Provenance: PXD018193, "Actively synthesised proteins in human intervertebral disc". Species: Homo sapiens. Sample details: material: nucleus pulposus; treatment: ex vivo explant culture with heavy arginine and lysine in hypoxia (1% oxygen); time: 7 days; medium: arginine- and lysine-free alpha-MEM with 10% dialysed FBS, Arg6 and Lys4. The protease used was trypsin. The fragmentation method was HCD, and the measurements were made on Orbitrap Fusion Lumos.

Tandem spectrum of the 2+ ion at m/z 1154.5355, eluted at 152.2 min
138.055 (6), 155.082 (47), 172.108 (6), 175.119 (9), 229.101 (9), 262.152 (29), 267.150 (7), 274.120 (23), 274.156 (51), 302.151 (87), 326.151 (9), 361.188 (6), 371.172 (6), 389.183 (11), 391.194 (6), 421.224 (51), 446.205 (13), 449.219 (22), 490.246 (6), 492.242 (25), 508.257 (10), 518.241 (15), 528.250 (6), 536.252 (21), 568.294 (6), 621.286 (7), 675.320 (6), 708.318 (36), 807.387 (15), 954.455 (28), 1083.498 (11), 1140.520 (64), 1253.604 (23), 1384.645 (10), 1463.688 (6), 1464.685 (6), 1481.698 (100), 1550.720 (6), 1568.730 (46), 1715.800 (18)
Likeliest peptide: [+43.0058]-TFPGFFSPMLGEFVSETESR (90%)
Modifications: carbamylation on the N-terminus; Molecular formula: C105H150N24O33S; Intensity explained: 81%; Bond coverage: 17 of 19; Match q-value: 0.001; Source protein: Fibrinogen alpha chain (FGA, P02671)
Annotation:
m/z 155.082: int PG
m/z 175.119: y1
m/z 229.101: int PM
m/z 262.152: y2
m/z 274.120: b2-H2O
m/z 302.151: int FPG
m/z 361.188: a3
m/z 371.172: b3-H2O
m/z 389.183: b3
m/z 391.194: y3
m/z 446.205: b4
m/z 449.219: int FPGF
m/z 492.242: y4
m/z 528.250: int PMLGE
m/z 536.252: int PGFFS
m/z 621.286: y5
m/z 675.320: int PMLGEF
m/z 708.318: y6
m/z 807.387: y7
m/z 954.455: y8
m/z 1083.498: y9
m/z 1140.520: y10
m/z 1253.604: y11
m/z 1384.645: y12
m/z 1463.688: y13-H2O
m/z 1464.685: y13-H2O 13C
m/z 1481.698: y13
m/z 1550.720: y14-H2O
m/z 1568.730: y14
m/z 1715.800: y15